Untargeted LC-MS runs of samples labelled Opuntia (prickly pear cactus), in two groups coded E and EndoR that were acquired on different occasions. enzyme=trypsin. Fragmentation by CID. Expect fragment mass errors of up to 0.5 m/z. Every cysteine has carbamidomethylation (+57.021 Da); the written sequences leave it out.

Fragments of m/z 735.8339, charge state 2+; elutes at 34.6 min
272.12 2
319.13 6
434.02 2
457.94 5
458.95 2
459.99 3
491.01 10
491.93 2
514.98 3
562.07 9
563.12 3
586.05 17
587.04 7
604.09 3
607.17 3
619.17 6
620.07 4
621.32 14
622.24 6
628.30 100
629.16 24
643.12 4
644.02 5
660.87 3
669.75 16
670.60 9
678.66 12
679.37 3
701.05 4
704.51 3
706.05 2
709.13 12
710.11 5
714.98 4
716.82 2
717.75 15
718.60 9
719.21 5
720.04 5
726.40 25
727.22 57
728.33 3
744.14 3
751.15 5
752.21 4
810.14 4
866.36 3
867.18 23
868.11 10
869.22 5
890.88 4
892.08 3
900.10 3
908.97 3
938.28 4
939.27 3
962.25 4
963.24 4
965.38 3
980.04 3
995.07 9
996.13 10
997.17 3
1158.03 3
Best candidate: GGTPYGAGTFAGDGSR
Conf.: secure, 99%
Modified residues: none
Precursor mass error: -0.2 ppm
Bond coverage: 10 of 15
Measured neutral mass: 1469.653 Da
Assignments:
319.13,y3
434.02,y4
491.01,y5
562.07,y6
709.13,y7
810.14,y8
867.18,y9
938.28,y10
628.30,y13++
678.66,y14++
604.09,b7
669.75,y14-H2O++
457.94,b5-H2O
514.98,b6-H2O
586.05,b7-H2O
643.12,b8-H2O
744.14,b9-H2O
962.25,b11-H2O
491.93,y5 isotope
563.12,y6 isotope
587.04,b7-H2O isotope
710.11,y7 isotope
868.11,y9 isotope
939.27,y10 isotope